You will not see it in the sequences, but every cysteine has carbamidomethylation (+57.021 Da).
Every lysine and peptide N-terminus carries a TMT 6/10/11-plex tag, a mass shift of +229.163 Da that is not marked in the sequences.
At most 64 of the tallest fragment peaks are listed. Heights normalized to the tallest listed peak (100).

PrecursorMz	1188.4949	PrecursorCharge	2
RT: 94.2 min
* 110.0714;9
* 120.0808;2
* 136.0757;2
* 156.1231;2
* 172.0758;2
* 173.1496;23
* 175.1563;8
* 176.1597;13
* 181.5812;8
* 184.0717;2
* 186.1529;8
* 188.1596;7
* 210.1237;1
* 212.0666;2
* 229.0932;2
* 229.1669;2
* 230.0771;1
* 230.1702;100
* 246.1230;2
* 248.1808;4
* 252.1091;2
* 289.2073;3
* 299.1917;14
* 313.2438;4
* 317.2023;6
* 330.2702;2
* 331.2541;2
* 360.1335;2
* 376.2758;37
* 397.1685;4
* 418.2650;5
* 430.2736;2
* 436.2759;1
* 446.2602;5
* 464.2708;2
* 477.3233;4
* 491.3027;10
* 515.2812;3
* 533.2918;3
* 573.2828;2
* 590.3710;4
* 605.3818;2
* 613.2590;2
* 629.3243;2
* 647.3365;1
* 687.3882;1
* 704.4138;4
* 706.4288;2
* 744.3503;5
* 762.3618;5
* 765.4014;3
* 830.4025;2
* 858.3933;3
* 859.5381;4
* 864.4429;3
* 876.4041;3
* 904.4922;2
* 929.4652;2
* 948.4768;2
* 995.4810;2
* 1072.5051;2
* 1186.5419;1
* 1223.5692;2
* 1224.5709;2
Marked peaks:
y1+ +K: 376.2758
y2+ +D: 491.3027
y3+ +V: 590.3710
y4+ +N: 704.4138
y5+ +C: 864.4429
y6+ +M: 995.4810
y8+ +NN: 1223.5692
b1+ +S[+79.9663]: 397.1685
y4-NH3+: 687.3882
b2-H3PO4+: 446.2602
b3-H3PO4+: 613.2590
int NNM: 360.1335
imm. F: 120.0808
tag ion: 230.1702
y8+ isotope: 1224.5709
Candidate peptides:
1. S[+79.9663]FS[+79.9663]NDNVNNMCNVDK (0.99)
Modifications: phosphorylation on S1 and phosphorylation on S3 | Molecular formula: C85[13C]8H150N24[15N]2O38P2S2 | Calculated mass: 2374.9730 Da | Precursor mass error: +0.9 ppm | Share of listed intensity explained: 48% | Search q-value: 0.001 | From protein: Uncharacterized protein (PF3D7_0108300, Q8I259) | Position in protein: 1006-1020 | Neutral mass: 2374.975 Da | Order taken from the database: F2-V7

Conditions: Sample origin: Plasmodium falciparum 3D7. Cleaved with trypsin. Instrument used: Orbitrap Eclipse. Fragmentation used: HCD.